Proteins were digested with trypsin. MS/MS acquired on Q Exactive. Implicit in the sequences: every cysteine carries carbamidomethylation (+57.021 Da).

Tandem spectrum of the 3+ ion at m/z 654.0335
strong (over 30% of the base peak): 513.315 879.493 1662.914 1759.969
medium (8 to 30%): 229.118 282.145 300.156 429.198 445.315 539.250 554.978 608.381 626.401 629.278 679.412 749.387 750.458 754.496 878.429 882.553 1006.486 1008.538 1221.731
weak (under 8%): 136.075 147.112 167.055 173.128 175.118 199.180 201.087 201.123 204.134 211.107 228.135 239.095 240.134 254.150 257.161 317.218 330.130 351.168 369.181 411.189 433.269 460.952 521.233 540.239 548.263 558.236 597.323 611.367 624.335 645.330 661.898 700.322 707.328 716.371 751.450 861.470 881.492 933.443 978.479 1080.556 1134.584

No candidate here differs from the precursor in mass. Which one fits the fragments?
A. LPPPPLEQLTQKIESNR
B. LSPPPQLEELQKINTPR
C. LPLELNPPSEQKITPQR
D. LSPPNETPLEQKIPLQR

It is D, LSPPNETPLEQKIPLQR.

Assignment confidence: 0.99
Matched peaks:
513.315,y4
1759.969,y15
1662.914,y14
626.401,y5
282.145,internal SPP
1221.731,y10
539.250,internal PPNET
554.978,y14+++
882.553,y7
754.496,y6
175.118,y1
611.367,y10++
433.269,y7-NH3++
173.128,a2
661.898,y11++
201.123,b2
257.161,y4++